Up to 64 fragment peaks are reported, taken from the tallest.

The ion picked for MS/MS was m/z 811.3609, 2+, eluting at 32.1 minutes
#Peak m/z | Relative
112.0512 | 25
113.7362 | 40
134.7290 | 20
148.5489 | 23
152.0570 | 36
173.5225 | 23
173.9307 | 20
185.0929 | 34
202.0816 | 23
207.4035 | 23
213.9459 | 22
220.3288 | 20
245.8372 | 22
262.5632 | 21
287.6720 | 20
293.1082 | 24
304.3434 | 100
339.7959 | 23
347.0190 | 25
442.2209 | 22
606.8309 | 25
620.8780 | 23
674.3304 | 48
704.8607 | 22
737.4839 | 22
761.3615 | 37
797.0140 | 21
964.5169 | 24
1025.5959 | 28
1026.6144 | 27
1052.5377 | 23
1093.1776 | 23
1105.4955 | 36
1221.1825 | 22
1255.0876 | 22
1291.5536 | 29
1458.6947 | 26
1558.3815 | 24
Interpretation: AGTTGENTESPSMSPR, 0.90
Formula: C63H104N20O28S; Mass error: +1.4 ppm; Share of listed intensity explained: 14%; Precursor neutral mass: 1620.707 Da; Order taken from the database: A1-T4, G5-E6, N7-E9, P11-R16
Fragment annotation: y6 674.3304, y7 761.3615, y10 1105.4955, y12 1291.5536

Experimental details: Protease for the digest: trypsin. MS used: Q Exactive.